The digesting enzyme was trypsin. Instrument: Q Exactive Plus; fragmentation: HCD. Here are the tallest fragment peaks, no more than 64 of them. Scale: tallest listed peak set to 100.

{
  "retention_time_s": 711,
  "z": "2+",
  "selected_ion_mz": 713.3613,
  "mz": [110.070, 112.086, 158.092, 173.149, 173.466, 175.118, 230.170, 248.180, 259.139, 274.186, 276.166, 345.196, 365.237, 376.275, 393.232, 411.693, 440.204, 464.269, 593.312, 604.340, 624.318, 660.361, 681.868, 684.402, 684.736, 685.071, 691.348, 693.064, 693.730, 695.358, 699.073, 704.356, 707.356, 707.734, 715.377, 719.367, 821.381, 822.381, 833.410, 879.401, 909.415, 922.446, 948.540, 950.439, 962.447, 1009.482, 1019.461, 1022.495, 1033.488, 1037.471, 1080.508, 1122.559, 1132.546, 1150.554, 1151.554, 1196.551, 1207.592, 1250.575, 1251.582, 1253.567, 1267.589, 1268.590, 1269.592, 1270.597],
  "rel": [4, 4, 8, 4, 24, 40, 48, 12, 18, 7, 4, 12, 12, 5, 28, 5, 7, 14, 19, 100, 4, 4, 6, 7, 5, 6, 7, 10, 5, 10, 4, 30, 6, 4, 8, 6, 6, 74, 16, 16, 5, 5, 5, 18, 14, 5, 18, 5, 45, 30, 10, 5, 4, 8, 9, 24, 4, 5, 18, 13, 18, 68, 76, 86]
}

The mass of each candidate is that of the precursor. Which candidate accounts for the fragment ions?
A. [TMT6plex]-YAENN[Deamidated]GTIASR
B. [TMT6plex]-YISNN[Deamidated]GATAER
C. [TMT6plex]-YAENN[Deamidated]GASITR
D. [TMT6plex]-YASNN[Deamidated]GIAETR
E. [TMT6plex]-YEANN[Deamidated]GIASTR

The peptide is [TMT6plex]-YAENN[Deamidated]GASITR (C). For the b and y ions, the match counts are 13 for A, 5 for B, 16 for C, 8 for D and 13 for E.

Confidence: 99%
Fragment assignments: 112.086 (imm R-NH3), 158.092 (y1-NH3), 175.118 (y1), 230.170 (intact tag), 259.139 (y2-NH3), 276.166 (y2), 365.237 (a1), 393.232 (b1), 464.269 (b2), 593.312 (b3), 604.340 (y6), 704.356 (parent-H2O^2+), 707.356 (b4), 719.367 (y7), 822.381 (b5), 833.410 (y8), 879.401 (b6), 922.446 (a7), 950.439 (b7), 962.447 (y9), 1009.482 (a8), 1019.461 (b8-H2O), 1033.488 (y10), 1037.471 (b8), 1122.559 (a9), 1132.546 (b9-H2O), 1150.554 (b9), 1151.554 (b9 isotope)